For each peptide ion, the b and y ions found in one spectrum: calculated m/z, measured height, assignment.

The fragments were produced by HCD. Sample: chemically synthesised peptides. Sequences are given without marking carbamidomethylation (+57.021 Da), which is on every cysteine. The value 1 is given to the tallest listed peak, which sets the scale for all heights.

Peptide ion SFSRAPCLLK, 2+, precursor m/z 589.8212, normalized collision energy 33
147.113; 1.00 = y(1)
235.108; 0.16 = b(2)
260.197; 0.41 = y(2)
323.669; 0.07 = b(6)++
373.281; 0.07 = y(3)
403.684; 0.30 = b(7)++
460.226; 0.30 = b(8)++
478.241; 0.11 = b(4)
516.768; 0.11 = b(9)++
533.312; 0.30 = y(4)
549.278; 0.18 = b(5)
630.364; 0.13 = y(5)
701.401; 0.09 = y(6)
806.361; 0.54 = b(7)
919.445; 0.94 = b(8)
944.535; 0.06 = y(8)
1032.530; 0.55 = b(9)

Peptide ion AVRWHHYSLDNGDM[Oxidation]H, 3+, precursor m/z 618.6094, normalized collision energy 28
156.077; 0.72 = y(1)
171.113; 0.02 = b(2)
303.112; 0.40 = y(2)
325.680; 0.04 = b(5)++
327.214; 0.06 = b(3)
394.209; 1.00 = b(6)++
475.161; 0.07 = y(4)
475.741; 0.73 = b(7)++
513.293; 0.05 = b(4)
519.257; 0.38 = b(8)++
534.209; 0.03 = y(9)++
575.799; 0.13 = b(9)++
589.203; 0.20 = y(5)
602.738; 0.36 = y(10)++
633.312; 0.40 = b(10)++
650.352; 0.92 = b(5)
671.267; 0.04 = y(11)++
690.334; 0.09 = b(11)++
704.230; 0.17 = y(6)
718.845; 0.06 = b(12)++
776.358; 0.91 = b(13)++
787.411; 0.21 = b(6)
817.315; 0.12 = y(7)
842.358; 0.03 = y(13)++
849.876; 0.37 = b(14)++
904.346; 0.42 = y(8)
950.474; 0.05 = b(7)
1067.410; 0.25 = y(9)

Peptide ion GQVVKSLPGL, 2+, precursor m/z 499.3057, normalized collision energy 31
132.102; 0.10 = y(1)
186.087; 0.96 = b(2)
189.123; 0.03 = y(2)
285.156; 0.27 = b(3)
286.176; 1.00 = y(3)
384.224; 0.09 = b(4)
399.260; 0.06 = y(4)
486.292; 0.01 = y(5)
599.351; 0.07 = b(6)
614.387; 0.24 = y(6)
712.435; 0.21 = b(7)
713.456; 0.50 = y(7)
812.524; 0.37 = y(8)
866.509; 0.07 = b(9)

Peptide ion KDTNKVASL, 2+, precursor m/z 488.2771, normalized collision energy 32
132.102; 0.42 = y(1)
219.134; 1.00 = y(2)
244.129; 0.14 = b(2)
290.171; 0.11 = y(3)
343.695; 0.06 = b(6)++
379.214; 0.14 = b(7)++
422.730; 0.13 = b(8)++
459.220; 0.19 = b(4)
517.334; 0.10 = y(5)
587.315; 0.35 = b(5)
631.377; 0.08 = y(6)
686.383; 0.19 = b(6)
732.425; 0.27 = y(7)
757.420; 0.39 = b(7)
844.452; 0.13 = b(8)
847.452; 0.51 = y(8)

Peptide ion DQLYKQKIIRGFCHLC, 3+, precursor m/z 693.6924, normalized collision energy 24
179.048; 0.59 = y(1)
244.093; 0.55 = b(2)
292.133; 0.54 = y(2)
357.177; 0.24 = b(3)
429.191; 0.06 = y(3)
520.240; 0.04 = b(4)
588.294; 0.05 = y(9)++
643.883; 0.05 = b(10)++
652.342; 0.07 = y(10)++
716.371; 0.17 = y(11)++
745.928; 0.04 = b(12)++
776.394; 0.03 = b(6)
780.419; 0.40 = y(12)++
793.312; 0.03 = y(6)
825.943; 0.19 = b(13)++
861.950; 0.51 = y(13)++
894.472; 1.00 = b(14)++
918.492; 0.38 = y(14)++
951.014; 0.36 = b(15)++

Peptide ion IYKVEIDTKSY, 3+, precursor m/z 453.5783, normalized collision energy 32
182.081; 0.45 = y(1)
269.113; 0.73 = y(2)
317.184; 0.21 = b(5)++
397.208; 0.39 = y(3)
405.250; 0.16 = b(3)
498.256; 0.79 = y(4)
504.318; 0.17 = b(4)
541.790; 0.64 = y(9)++
613.283; 0.91 = y(5)
623.322; 0.38 = y(10)++
633.361; 0.57 = b(5)
726.367; 0.38 = y(6)
855.409; 0.60 = y(7)
954.478; 1.00 = y(8)

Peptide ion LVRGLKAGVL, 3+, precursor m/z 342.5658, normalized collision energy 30
132.102; 1.00 = y(1)
213.160; 0.06 = b(2)
231.170; 0.06 = y(2)
334.234; 0.10 = b(6)++
369.261; 0.12 = b(3)
369.753; 0.12 = b(7)++
398.264; 0.41 = b(8)++
407.269; 0.16 = y(8)++
426.282; 0.16 = b(4)
447.798; 0.10 = b(9)++
456.803; 0.65 = y(9)++
487.324; 0.04 = y(5)
539.366; 0.31 = b(5)
667.461; 0.47 = b(6)
738.498; 0.10 = b(7)
795.520; 0.16 = b(8)

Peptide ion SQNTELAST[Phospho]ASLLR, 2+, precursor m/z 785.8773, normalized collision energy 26
175.119; 0.22 = y(1)
216.098; 0.87 = b(2)
288.203; 0.16 = y(2)
330.141; 0.21 = b(3)
401.287; 0.14 = y(3)
431.188; 0.22 = b(4)
488.319; 0.25 = y(4)
559.356; 0.23 = y(5)
560.231; 0.24 = b(5)
673.315; 0.21 = b(6)
678.332; 0.08 = y(12)++
740.370; 0.09 = y(6)
744.352; 0.21 = b(7)
827.402; 0.52 = y(7)
898.439; 1.00 = y(8)
1011.523; 0.84 = y(9)
1140.566; 0.33 = y(10)
1241.614; 0.34 = y(11)
1355.657; 0.40 = y(12)

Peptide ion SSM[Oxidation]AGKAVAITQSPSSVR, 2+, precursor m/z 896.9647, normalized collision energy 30
175.119; 0.08 = y(1)
274.187; 0.02 = y(2)
322.107; 0.14 = b(3)
361.219; 0.01 = y(3)
393.144; 0.13 = b(4)
450.165; 0.12 = b(5)
545.304; 0.20 = y(5)
578.260; 0.09 = b(6)
632.336; 0.16 = y(6)
649.297; 0.28 = b(7)
672.386; 0.07 = y(13)++
700.896; 0.09 = y(14)++
736.415; 0.08 = y(15)++
748.366; 0.26 = b(8)
760.395; 0.15 = y(7)
809.933; 0.11 = y(16)++
819.403; 0.12 = b(9)
853.449; 0.02 = y(17)++
861.442; 0.57 = y(8)
932.487; 0.11 = b(10)
974.527; 0.38 = y(9)
1033.535; 0.02 = b(11)
1045.564; 1.00 = y(10)
1144.632; 0.67 = y(11)
1161.593; 0.04 = b(12)
1215.669; 0.91 = y(12)
1343.764; 0.09 = y(13)
1400.786; 0.17 = y(14)
1471.823; 0.05 = y(15)